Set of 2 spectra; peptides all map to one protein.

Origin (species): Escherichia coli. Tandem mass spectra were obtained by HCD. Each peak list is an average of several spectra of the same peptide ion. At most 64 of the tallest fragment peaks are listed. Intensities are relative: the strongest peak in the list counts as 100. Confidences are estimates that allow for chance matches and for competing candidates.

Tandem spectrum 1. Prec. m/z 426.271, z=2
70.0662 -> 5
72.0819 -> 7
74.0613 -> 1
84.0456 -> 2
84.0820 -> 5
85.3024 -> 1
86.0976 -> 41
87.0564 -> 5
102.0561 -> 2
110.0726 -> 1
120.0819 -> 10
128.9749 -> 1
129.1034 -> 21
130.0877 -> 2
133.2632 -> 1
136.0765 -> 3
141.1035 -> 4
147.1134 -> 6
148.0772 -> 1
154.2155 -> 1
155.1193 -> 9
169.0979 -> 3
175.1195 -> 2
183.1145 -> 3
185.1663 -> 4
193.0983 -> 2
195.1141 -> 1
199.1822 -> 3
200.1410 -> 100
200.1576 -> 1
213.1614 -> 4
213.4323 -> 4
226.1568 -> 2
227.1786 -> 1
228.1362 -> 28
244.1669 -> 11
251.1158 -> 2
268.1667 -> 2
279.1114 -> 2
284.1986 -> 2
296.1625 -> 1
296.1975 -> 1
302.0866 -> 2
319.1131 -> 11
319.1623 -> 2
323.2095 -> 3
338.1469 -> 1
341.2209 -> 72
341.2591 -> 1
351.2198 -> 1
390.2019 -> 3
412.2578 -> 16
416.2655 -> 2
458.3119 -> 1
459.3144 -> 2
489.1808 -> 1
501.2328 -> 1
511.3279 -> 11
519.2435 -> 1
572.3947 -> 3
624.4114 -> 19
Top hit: [Carbamidomethyl]-GLIVAPPK (0.99)
Ions assigned:
| m/z | ion |
|---|---|
| 200.1410 | a2 |
| 341.2209 | b3 |
| 86.0976 | imm. L/I |
| 228.1362 | b2 |
| 129.1034 | y1-H2O |
| 624.4114 | y6 |
| 412.2578 | y4 |
| 244.1669 | y2 |
| 511.3279 | b5 |
| 72.0819 | imm. V |
| 147.1134 | y1 |
| 84.0820 | imm. K-NH3 |
| 70.0662 | imm. P |
| 87.0564 | a1 |
| 141.1035 | internal-AP-CO |
| 213.1614 | internal-IV |
| 185.1663 | internal-IV-CO |
| 169.0979 | internal-AP |
| 323.2095 | b3-H2O |
| 199.1822 | internal-LI-CO |
| 130.0877 | y1-NH3 |
| 284.1986 | internal-IVA |
| 226.1568 | y2-H2O |
| 268.1667 | internal-VAP |
| 227.1786 | internal-LI |
| 195.1141 | internal-PP |

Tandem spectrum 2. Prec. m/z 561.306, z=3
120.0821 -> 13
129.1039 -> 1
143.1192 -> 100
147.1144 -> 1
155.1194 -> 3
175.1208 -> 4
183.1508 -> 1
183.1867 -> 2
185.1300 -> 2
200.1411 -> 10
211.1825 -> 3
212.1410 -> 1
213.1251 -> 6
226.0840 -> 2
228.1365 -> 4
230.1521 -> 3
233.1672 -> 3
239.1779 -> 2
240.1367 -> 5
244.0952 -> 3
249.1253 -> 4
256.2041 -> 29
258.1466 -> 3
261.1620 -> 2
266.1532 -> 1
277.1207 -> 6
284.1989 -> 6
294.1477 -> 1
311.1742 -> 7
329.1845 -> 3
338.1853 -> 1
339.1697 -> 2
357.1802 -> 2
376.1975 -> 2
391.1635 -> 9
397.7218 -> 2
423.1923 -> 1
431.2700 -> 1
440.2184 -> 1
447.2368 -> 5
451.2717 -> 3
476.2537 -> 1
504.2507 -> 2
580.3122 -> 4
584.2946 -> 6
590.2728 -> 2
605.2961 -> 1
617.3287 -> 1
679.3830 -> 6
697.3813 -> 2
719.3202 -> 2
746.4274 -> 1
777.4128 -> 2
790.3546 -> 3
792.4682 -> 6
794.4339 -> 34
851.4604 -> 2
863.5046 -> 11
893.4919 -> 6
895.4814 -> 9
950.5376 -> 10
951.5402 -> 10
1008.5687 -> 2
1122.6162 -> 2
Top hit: [Carbamidomethyl]-ILFENLTPLHANSR (0.99)
Ions assigned:
| m/z | ion |
|---|---|
| 143.1192 | a1 |
| 794.4339 | y7 |
| 256.2041 | a2 |
| 120.0821 | imm. F |
| 200.1411 | internal-NL-CO |
| 895.4814 | y8 |
| 391.1635 | internal-FEN |
| 311.1742 | internal-NLT-H2O |
| 277.1207 | internal-FE |
| 584.2946 | y5 |
| 284.1989 | b2 |
| 447.2368 | y4 |
| 249.1253 | internal-FE-CO |
| 228.1365 | internal-NL |
| 175.1208 | y1 |
| 244.0952 | internal-EN |
| 329.1845 | internal-NLT |
| 233.1672 | internal-LF-CO |
| 697.3813 | y6 |
| 1122.6162 | y10 |
| 1008.5687 | y9 |
| 357.1802 | internal-ENL |
| 504.2507 | internal-LFEN |
| 261.1620 | internal-LF |
| 777.4128 | y7-NH3 |
| 397.7218 | y7^2 |
| 376.1975 | y3 |
| 226.0840 | internal-EN-H2O |
| 339.1697 | internal-ENL-H2O |
| 431.2700 | b3 |
| 617.3287 | y11-H2O^2 |

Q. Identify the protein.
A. Transcription termination factor Rho (rho, P0AG30).

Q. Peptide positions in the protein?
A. ILFENLTPLHANSR (131-144), GLIVAPPK (174-181).

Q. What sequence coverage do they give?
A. 22 of 419 amino acid residues (5%).